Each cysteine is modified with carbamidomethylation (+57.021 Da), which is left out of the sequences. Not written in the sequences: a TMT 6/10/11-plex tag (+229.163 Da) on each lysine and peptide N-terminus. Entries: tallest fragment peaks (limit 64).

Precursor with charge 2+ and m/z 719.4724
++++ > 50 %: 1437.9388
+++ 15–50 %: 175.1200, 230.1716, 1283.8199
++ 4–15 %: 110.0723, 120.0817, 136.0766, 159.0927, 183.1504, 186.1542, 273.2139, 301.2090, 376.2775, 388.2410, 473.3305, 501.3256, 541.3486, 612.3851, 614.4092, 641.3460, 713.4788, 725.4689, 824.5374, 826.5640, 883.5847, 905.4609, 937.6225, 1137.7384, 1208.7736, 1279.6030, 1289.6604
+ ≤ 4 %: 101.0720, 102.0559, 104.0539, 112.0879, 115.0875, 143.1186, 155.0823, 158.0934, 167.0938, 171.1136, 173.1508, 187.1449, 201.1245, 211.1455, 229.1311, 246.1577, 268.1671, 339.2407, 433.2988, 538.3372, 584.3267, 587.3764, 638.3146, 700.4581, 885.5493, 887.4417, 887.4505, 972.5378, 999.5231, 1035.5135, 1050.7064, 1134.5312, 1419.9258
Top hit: ASILVLGPLVAR (99%)
Modifications: only the fixed ones; Precursor mass error: +1.4 ppm; Protein: UDP-N-acetylglucosamine 1-carboxyvinyltransferase (murA, Q0K685); Protein positions: 93-104; Organism: Cupriavidus necator; Neutral mass: 1436.930 Da
Fragment matches:
- y1, 175.1200
- y2, 246.1577
- y6, 612.3851
- y7, 725.4689
- y8, 824.5374
- y9, 937.6225
- y10, 1050.7064
- y11, 1137.7384
- b1, 301.2090
- b2, 388.2410
- b3, 501.3256
- b4, 614.4092
- b5, 713.4788
- b6, 826.5640
- b7, 883.5847
- y1-17, 158.0934
- y2-17, 229.1311
- y5-17, 538.3372
- a1, 273.2139
- a3, 473.3305
- parent, 1437.9388
- int(LGP), 268.1671
- imm(R-17), 112.0879
- cleaved tag, 230.1716

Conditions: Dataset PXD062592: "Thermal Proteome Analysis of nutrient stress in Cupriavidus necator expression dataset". The sample was prepared from Cupriavidus necator H16. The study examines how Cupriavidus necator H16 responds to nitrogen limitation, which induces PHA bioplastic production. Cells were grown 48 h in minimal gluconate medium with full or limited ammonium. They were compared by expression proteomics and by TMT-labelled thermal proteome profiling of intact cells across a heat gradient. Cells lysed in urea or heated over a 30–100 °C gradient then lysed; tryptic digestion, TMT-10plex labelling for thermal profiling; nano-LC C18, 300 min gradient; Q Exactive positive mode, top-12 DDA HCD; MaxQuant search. Proteins were cut into peptides with trypsin. For these measurements the instrument was Q Exactive. Fragment m/z values are singly charged equivalents where a charge could be assigned, and as recorded otherwise.